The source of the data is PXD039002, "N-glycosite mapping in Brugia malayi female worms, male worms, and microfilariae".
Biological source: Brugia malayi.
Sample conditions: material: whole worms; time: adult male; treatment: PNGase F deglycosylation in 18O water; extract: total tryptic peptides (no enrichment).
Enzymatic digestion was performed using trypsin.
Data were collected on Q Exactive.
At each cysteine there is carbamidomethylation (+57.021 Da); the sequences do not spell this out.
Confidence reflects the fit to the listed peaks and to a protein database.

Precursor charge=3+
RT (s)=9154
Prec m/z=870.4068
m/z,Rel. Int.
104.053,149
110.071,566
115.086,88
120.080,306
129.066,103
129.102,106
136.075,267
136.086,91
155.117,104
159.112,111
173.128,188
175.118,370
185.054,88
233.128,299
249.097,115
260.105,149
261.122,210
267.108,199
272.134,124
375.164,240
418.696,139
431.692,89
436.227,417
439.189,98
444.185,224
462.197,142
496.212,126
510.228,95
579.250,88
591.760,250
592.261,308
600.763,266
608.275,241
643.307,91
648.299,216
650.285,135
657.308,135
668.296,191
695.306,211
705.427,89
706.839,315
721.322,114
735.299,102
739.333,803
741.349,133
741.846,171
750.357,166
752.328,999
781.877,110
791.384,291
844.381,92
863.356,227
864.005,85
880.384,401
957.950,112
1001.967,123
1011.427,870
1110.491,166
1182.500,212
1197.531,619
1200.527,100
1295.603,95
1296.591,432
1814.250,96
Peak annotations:
175.12 y1 +R
436.23 y3 +FN
608.28 y5 +GD
695.31 y6 +S
752.33 y7 +G
880.38 y8 +Q
1011.43 y9 +M
1110.49 y10 +V
1197.53 y11 +S
1296.59 y12 +V
496.21 b4
668.30 b6 +TA
739.33 b7 +A
418.70 b8(2+) +P
1200.53 b11 +YNS
600.76 b11(2+)
657.31 b12(2+) +I
706.84 b13(2+) +V
750.36 b14(2+) +S
957.95 b18(2+)
272.13 y2-NH3
735.30 y7-NH3
863.36 y8-NH3
431.69 y8-H2O(2+)
579.25 b5-H2O
650.29 b6-H2O
721.32 b7-H2O
1182.50 b11-H2O
591.76 b11-H2O(2+)
1295.60 b12-H2O
648.30 b12-H2O(2+)
741.35 b14-H2O(2+)
741.85 b14-NH3(2+)
791.38 b15-NH3(2+)
233.13 internal-PY-CO
249.10 internal-HE-H2O
260.11 internal-MQ
261.12 internal-PY
267.11 internal-HE
375.16 internal-PYN
439.19 internal-HETA
462.20 internal-PYNS
104.05 imm M
110.07 imm H
120.08 imm F
136.08 imm Y
592.26 b11-H2O(2+) 13C
Candidate: TQHETAAPYNSIVSVMQGSGDFNR
Match confidence: secure
Competing matches: -
Chemical formula: C110H169N33O39S; Monoisotopic mass: 2608.1976 Da; Precursor error: +0.4 ppm; Observed mass: 2608.199 Da; Order taken from the database: T1-E4, T5-A6, Y9-S11, G20-D21, F22-N23